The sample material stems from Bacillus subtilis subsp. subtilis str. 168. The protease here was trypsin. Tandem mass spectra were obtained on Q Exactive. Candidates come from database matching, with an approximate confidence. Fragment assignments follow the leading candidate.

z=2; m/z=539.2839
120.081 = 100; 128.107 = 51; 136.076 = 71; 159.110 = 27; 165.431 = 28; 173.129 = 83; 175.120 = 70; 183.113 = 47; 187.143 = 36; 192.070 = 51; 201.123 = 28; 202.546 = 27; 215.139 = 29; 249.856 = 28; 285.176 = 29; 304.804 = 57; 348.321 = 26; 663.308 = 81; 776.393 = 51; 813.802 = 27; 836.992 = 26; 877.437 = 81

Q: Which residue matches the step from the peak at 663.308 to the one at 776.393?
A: Difference 113.085, in line with leucine or isoleucine (L/I) (residue mass 113.084).

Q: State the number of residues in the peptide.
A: It has 9 residues.

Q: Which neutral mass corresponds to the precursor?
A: 1076.553 Da, where the mass equals 2 times (m/z − 1.00728).

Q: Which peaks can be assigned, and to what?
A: 175.120 [y1] | 663.308 [y5] | 776.393 [y6] | 877.437 [y7] | 201.123 [b2] | 183.113 [b2-H2O] | 173.129 [a2] | 187.143 [int. TL-CO] | 215.139 [int. TL]

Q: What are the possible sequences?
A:
1) VTTLEN(deam)MIR, probability 90%